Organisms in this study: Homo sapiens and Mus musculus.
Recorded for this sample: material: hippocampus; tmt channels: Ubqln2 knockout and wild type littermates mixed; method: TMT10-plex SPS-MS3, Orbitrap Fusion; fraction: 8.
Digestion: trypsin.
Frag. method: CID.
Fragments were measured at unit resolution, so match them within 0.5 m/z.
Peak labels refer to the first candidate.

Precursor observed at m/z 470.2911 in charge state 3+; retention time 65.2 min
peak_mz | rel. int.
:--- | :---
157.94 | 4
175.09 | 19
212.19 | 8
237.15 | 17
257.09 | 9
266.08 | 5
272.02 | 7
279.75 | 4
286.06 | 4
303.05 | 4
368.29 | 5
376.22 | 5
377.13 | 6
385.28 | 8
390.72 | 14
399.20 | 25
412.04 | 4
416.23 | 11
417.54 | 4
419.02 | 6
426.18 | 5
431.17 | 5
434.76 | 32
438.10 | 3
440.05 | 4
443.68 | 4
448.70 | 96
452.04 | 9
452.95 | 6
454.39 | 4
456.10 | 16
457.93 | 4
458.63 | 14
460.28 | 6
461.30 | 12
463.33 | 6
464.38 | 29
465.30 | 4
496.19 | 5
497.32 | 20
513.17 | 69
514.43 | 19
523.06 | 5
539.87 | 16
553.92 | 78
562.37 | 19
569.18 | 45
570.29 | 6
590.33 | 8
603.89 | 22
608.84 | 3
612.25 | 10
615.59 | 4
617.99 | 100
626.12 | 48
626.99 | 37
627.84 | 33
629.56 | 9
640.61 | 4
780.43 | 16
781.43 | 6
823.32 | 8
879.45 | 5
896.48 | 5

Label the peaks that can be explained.
  617.99 b_9 2+
  448.70 b_6 2+
  553.92 b_8 2+
  513.17 y_4
  464.38 parent-H2O 3+
  399.20 b_5 2+ or y_3-NH3
  497.32 b_7 2+
  175.09 y_1
  237.15 b_2 2+
  456.10 b_2-NH3
  390.72 b_5-NH3 2+ or b_5-H2O 2+
  416.23 y_3
  612.25 y_5
  257.09 y_4 2+
  823.32 y_7
  896.48 b_6
  496.19 y_4-NH3
  286.06 y_2-NH3
  303.05 y_2

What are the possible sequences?
1) (+229.16)-SRLPNVPLQR (0.99)